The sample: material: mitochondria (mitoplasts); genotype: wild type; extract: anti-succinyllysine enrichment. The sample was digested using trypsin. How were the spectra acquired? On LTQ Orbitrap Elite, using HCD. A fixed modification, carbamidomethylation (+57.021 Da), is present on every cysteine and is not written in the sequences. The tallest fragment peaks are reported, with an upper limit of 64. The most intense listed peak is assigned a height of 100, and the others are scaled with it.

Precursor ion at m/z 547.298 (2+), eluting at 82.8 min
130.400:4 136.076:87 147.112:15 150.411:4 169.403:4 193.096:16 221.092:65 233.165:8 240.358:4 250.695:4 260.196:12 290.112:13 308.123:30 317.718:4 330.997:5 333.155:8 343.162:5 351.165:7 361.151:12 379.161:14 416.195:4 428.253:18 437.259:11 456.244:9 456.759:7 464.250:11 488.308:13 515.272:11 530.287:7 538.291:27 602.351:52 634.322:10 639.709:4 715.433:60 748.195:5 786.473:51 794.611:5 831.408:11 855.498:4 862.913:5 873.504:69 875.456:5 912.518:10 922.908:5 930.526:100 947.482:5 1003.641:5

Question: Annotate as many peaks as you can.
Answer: y1 147.112; y2 260.196; y3 488.308; y4 602.351; y5 715.433; y6 786.473; y7 873.504; y7²⁺ 437.259; y8 930.526; b2 221.092; b3 308.123; b4 379.161; b8 947.482; y7-H2O 855.498; y7-H2O²⁺ 428.253; y8-H2O 912.518; y8-H2O²⁺ 456.759; b3-H2O 290.112; b4-H2O 361.151; a2 193.096; a4 351.165; p-H2O²⁺ 538.291; NK(+100.02) internal 343.162; LNK(+100.02) internal 456.244; imm(Y) 136.076

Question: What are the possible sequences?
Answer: YGSALNK(+100.02)IK
Confidence: near certain, 98%
Other contenders: nothing close

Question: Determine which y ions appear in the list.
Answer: y1, y2, y3, y4, y5, y6, y7 and y8.